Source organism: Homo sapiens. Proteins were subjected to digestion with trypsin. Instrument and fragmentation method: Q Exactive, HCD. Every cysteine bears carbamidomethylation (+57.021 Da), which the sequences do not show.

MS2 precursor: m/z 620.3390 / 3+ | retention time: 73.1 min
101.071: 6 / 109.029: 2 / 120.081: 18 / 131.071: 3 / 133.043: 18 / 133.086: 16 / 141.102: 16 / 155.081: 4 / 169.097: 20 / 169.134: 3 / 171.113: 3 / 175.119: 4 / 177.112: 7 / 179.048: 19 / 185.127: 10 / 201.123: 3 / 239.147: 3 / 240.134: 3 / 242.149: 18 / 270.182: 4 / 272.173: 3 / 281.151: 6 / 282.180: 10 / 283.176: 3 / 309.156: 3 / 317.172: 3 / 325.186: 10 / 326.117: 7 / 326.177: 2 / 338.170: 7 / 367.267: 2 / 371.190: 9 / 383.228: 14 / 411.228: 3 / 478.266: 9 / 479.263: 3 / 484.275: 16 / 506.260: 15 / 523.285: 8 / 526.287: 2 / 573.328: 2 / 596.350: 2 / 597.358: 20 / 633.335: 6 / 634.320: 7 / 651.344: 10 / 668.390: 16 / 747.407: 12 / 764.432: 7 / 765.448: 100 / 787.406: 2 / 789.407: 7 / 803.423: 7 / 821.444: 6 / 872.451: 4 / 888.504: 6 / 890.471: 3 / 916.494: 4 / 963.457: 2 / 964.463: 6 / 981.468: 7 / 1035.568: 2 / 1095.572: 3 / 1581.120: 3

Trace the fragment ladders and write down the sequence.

A neutral mass of 1857.995 Da follows from the precursor at m/z 620.3390 with charge 3+.

y series, C-terminal end first, starting from the mass of water plus a proton (19.018):
y1 185.127: +166.109 = R(+10.01)
y2 242.149: +57.022 = G
y3 371.190: +129.041 = E
y4 484.275: +113.085 = L/I
y5 597.358: +113.083 = L/I
y6 668.390: +71.032 = A
y7 765.448: +97.058 = P
y? 1095.572: +330.124 = residues not identified by this step
Gap between the last y ion and the whole peptide (MH+): 763.43 = residues not identified by this step

b series | from N-terminus | start H+ (1.007):
b? 523.285: +522.278 = residues not identified by this step
b? 651.344: +128.059 = Q
b? 764.432: +113.088 = L/I
b? 821.444: +57.012 = G
b? 981.468: +160.024 = C(+57.02)

b 981.468 plus y 765.448 differs from the neutral mass plus two protons by 113.09 = L/I

Result: [522.278]QLGCLPALLEGR(+10), incomplete where a mass is shown. L = Leu or Ile.

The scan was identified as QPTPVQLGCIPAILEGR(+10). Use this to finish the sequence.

QPTPV accounts for the 522.278 gap (calc. 522.280).
Total: 1858.001 Da calculated, 1857.995 Da from the precursor.

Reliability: 99%
Fragment matches:
101.071,a1
133.043,immonium C(cam)
141.102,int(PA-CO)
169.097,int(PA)
171.113,int(LG)
185.127,y1
242.149,y2
282.180,int(IPA)
309.156,b3-H2O
325.186,int(PVQ)
371.190,y3
383.228,y7²⁺
484.275,y4
506.260,b5-NH3
523.285,b5
597.358,y5
633.335,b6-H2O
634.320,b6-NH3
651.344,b6
668.390,y6
747.407,b7-NH3
764.432,b7
765.448,y7
821.444,b8
963.457,b9-H2O
964.463,b9-NH3
981.468,b9
1095.572,y10